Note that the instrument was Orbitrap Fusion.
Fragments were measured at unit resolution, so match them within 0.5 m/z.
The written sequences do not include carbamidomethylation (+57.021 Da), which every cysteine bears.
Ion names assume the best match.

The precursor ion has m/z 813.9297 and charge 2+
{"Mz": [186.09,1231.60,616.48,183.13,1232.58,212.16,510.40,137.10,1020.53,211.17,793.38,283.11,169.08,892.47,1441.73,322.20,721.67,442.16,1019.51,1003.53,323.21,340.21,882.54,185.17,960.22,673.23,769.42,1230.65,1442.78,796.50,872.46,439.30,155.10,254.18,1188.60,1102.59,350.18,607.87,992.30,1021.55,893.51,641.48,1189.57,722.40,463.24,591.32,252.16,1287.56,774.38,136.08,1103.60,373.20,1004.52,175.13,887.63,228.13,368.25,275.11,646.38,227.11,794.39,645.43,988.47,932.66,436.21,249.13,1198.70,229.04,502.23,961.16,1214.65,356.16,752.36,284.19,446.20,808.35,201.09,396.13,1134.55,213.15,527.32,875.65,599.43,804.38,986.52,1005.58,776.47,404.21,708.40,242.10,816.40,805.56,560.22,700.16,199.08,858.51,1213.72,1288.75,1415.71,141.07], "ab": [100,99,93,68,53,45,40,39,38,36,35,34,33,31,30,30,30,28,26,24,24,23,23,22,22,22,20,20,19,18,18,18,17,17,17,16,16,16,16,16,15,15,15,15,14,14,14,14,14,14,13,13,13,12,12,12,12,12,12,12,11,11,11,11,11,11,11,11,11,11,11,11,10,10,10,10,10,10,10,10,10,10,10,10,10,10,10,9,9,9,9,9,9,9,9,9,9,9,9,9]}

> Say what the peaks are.
155.10 y1 | 212.16 y2 | 340.21 y3 | 439.30 y4 | 641.48 y6 | 769.42 y7 | 882.54 y8 | 1019.51 y9 | 1134.55 y10 | 1231.60 y11 | 616.48 y11²⁺ | 1441.73 y13 | 186.09 b2 | 283.11 b3 | 396.13 b4 | 858.51 b8 | 986.52 b9 | 1188.60 b11 | 1287.56 b12 | 1415.71 b13 | 137.10 y1-H2O | 322.20 y3-H2O | 752.36 y7-NH3 | 1214.65 y11-NH3 | 169.08 b2-NH3 | 591.32 b6-NH3 | 368.25 a4 | 510.40 y5 or y9²⁺ | 1189.57 b11+i | 1232.58 y11+i | 1288.75 b12+i | 1442.78 y13+i

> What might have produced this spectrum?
{"GQPLPDHLQMAVQGK(+8.01)": 0.99}

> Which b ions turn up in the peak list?
b2, b3, b4, b8, b9, b11, b12 and b13.

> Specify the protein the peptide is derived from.
SWI/SNF-related matrix-associated actin-dependent regulator of chromatin subfamily A member 4 (SMARCA4, P51532), residues 193 to 207.

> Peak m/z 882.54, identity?
For m/z 882.54, the assignment is y8: the last 8 residues (LQMAVQGK), charge 1+.

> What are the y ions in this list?
y1, y2, y3, y4, y6, y7, y8, y9, y10, y11 and y13.